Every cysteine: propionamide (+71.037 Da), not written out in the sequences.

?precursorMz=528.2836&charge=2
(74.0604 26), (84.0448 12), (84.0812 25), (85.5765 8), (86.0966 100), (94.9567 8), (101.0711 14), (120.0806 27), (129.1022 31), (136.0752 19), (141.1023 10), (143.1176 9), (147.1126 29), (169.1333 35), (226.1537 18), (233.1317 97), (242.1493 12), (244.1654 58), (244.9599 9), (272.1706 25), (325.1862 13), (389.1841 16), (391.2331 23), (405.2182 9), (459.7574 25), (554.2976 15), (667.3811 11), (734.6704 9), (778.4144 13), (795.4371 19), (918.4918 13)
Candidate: M(ox)IQIYFPK, almost certain
Modifications: oxidation on M1; Molecular formula: C51H78N10O12S; Calculated monoisotopic mass: 1054.5521 Da; Precursor mass error: +0.5 ppm; Share of listed intensity explained: 75%; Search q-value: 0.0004; Protein: Small ribosomal subunit protein mS22 (MRPS22, P82649); Position in protein: 191-198; Species: Bos taurus; Observed mass: 1054.553 Da
Peak assignments: {"147.1126": "y_1", "244.1654": "y_2", "391.2331": "y_3", "554.2976": "y_4", "667.3811": "y_5", "795.4371": "y_6", "389.1841": "b_3", "129.1022": "y_1-H2O", "226.1537": "y_2-H2O", "778.4144": "y_6-NH3", "325.1862": "b_3-CH4SO", "233.1317": "a_2", "242.1493": "int(IQ)", "84.0448": "imm Q-NH3", "84.0812": "imm K-NH3", "86.0966": "imm L/I", "101.0711": "imm Q", "120.0806": "imm F", "136.0752": "imm Y"}

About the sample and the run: Taxonomy: Bos taurus. Experimental condition: strain: German Holstein; material: kidney cortex and medulla; medium: total mixed ration, 15% crude protein. Digestion was done with trypsin. Mass spectrometer: Q Exactive HF.